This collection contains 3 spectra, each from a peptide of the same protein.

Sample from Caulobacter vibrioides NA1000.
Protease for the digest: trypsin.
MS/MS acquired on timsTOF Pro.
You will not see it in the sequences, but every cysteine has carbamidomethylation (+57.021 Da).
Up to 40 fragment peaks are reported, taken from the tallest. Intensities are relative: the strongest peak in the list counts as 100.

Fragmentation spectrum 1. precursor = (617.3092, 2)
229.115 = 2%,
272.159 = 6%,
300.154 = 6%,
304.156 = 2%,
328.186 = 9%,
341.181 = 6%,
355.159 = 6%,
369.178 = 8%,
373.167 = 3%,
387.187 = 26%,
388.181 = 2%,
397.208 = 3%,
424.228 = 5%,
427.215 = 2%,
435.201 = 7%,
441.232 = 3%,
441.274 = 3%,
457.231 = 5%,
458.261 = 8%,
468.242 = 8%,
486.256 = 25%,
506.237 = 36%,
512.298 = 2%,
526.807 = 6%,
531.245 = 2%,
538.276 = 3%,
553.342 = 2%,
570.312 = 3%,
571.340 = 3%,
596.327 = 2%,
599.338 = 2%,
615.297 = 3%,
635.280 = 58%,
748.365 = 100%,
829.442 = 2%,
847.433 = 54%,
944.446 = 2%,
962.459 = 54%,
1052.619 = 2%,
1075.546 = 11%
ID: SALDVLEAMER
P(correct): 99%
Not ruled out: none close
Fragment assignments:
| m/z | ion |
|---|---|
| 304.156 | y2 |
| 435.201 | y3 |
| 506.237 | y4 |
| 635.280 | y5 |
| 748.365 | y6 |
| 847.433 | y7 |
| 962.459 | y8 |
| 1075.546 | y9 |
| 538.276 | y9^2 |
| 272.159 | b3 |
| 387.187 | b4 |
| 486.256 | b5 |
| 599.338 | b6 |
| 944.446 | y8-H2O |
| 369.178 | b4-H2O |
| 468.242 | b5-H2O |
| 458.261 | a5 |
| 300.154 | internal ALD |
| 328.186 | internal LDV |
| 441.274 | internal LDVL |
| 457.231 | internal DVLE |

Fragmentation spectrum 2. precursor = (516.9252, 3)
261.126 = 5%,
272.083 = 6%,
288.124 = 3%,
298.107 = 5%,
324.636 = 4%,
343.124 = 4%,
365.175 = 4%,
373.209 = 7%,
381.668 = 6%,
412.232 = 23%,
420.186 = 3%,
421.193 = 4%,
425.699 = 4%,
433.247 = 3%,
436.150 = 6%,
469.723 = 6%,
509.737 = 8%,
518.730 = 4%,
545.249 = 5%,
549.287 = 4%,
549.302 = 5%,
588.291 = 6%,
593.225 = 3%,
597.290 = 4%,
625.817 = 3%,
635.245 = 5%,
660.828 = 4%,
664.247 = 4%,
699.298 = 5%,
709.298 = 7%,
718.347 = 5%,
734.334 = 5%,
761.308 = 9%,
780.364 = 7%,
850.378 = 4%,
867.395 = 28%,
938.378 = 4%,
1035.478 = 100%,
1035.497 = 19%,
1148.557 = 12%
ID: LDATLPASACHHQK
P(correct): 99%
Not ruled out: none close
Fragment assignments:
| m/z | ion |
|---|---|
| 412.232 | y3 |
| 549.287 | y4 |
| 780.364 | y6 |
| 867.395 | y7 |
| 469.723 | y8^2 |
| 1035.478 | y9 |
| 1148.557 | y10 |
| 660.828 | y12^2 |
| 718.347 | y13^2 |
| 850.378 | y7-NH3 |
| 509.737 | y9-NH3^2 |

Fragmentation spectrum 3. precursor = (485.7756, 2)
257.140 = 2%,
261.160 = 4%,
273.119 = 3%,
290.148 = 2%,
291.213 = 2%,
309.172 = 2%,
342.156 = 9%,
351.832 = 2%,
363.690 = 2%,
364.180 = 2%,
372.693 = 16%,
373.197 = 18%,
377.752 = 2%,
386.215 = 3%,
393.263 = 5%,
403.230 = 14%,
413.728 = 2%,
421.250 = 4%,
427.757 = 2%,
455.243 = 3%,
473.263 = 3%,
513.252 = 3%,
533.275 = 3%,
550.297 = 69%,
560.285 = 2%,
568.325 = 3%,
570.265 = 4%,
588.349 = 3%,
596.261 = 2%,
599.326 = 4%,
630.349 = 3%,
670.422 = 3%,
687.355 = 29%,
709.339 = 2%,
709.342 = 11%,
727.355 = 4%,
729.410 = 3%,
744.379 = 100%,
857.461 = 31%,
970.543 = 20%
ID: LIGHFIDR
P(correct): 99%
Not ruled out: none close
Fragment assignments:
| m/z | ion |
|---|---|
| 290.148 | y2 |
| 403.230 | y3 |
| 550.297 | y4 |
| 687.355 | y5 |
| 744.379 | y6 |
| 372.693 | y6^2 |
| 857.461 | y7 |
| 568.325 | b5 |
| 273.119 | y2-NH3 |
| 533.275 | y4-NH3 |
| 727.355 | y6-NH3 |
| 363.690 | y6-H2O^2 |
| 364.180 | y6-NH3^2 |
| 970.543 | precursor |
| 261.160 | internal FI |
| 342.156 | internal GHF |
| 455.243 | internal IGHF |

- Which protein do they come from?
  Phospholipase D (CCNA_00556, A0A0H3C739).

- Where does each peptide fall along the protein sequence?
  LDATLPASACHHQK (130-143), LIGHFIDR (407-414), SALDVLEAMER (415-425).

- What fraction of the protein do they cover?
  33 of the 505 residues, or 7%.